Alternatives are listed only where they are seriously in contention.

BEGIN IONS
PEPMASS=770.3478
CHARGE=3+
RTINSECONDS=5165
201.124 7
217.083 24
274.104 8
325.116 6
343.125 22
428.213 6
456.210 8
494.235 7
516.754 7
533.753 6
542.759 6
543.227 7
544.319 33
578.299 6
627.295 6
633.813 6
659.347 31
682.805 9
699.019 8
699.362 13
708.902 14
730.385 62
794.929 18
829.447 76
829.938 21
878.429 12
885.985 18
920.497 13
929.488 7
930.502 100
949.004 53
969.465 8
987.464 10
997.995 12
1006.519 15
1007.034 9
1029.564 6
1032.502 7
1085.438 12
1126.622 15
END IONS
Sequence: TDGS(+79.97)IS(+79.97)GDR(+6.02)QPVTVADYISR(+6.02)
Estimated confidence: firm
Molecular formula: C77[13C]12H147N27O40P2
Intensity explained: 68%
Cleavages seen: 12 of 19
Taxon: Homo sapiens
Precursor neutral mass: 2308.022 Da
Matched peaks: internal VT 201.12, b2 217.08, b3 274.10, b4-H3PO4 343.13, b5-H3PO4 456.21, b10-H3PO4 2+ 543.23, y4 544.32, y5 659.35, y12 2+ 708.90, y6 730.39, y14 2+ 794.93, y7 829.45, y15 2+ 878.43, y16-H3PO4 2+ 885.99, y8 930.50, y18-H3PO4 2+ 998.00, y9 1029.56, b10-H3PO4 1085.44, y10 1126.62

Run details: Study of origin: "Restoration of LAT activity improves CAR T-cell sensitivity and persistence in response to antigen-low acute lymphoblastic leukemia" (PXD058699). The sample material stems from Homo sapiens. Recorded for this sample: strain: Jurkat (CD22BBz CAR clone) co-incubated with NALM6; material: cells; time: 15 min co-incubation; extract: phosphopeptides (TiO2 and Fe-NTA enrichment); fraction: high pH fraction 11. The digestion used trypsin. Fragmentation by HCD; spectra measured on Q Exactive HF-X.